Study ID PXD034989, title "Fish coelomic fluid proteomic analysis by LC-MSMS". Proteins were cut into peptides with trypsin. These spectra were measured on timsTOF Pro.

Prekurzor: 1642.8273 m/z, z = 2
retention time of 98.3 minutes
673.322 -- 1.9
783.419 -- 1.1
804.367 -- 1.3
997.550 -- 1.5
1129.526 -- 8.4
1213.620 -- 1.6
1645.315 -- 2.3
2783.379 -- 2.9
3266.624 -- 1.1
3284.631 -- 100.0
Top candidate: SITEAPALLTSEPEPIYMLVPLDMPDANTR
Confidence in the match: 60%
Other contenders: none close
Precursor neutral mass: 3283.640 Da
Ions assigned:
- y6, 673.32
- b8, 783.42
- y7, 804.37
- b10, 997.55
- y10, 1129.53
- b12, 1213.62
- y25, 2783.38
- precursor, 3284.63